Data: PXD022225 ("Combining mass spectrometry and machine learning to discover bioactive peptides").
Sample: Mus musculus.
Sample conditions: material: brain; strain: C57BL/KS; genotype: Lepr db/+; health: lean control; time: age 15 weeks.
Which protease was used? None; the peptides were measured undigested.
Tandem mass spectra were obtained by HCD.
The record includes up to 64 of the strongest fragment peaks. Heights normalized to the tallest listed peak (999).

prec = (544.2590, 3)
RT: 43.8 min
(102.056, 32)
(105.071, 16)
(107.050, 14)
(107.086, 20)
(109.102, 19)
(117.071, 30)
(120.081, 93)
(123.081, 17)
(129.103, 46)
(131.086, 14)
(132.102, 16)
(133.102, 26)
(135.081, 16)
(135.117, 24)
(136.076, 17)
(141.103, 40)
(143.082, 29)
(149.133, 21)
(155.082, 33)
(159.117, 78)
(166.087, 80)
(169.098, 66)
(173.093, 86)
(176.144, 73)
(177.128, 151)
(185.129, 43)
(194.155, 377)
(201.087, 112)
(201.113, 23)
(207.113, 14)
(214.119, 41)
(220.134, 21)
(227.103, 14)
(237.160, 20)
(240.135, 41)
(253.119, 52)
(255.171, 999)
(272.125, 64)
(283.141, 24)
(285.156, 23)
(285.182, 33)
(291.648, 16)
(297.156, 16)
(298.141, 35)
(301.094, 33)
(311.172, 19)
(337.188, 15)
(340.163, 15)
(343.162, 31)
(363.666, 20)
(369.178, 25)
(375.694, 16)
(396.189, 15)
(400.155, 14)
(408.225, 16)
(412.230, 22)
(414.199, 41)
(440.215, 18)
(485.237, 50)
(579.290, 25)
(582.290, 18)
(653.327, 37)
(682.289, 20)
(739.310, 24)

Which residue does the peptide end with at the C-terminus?
Phenylalanine (F).

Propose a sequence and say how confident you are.
AEAAAAPAPAAGPGQM[+15.9949]SF (0.99)

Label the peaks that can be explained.
immonium E 102.056 | immonium F 120.081 | y1 166.087 | a2 173.093 | b2 201.087 | int AAA 214.119 | int AAP 240.135 | y2 253.119 | b3 272.125 | int PGQ 283.141 | int AAAA 285.156 | int PAAG 297.156 | int AAAP 311.172 | int APAP 337.188 | int GPGQ 340.163 | b4 343.162 | b5-H2O 396.189 | y3 400.155 | int PAPAA 408.225 | b5 414.199 | b6 485.237 | b7 582.290 | b8 653.327 | y6 682.289 | y7 739.310

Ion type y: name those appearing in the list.
y1, y2, y3, y6 and y7.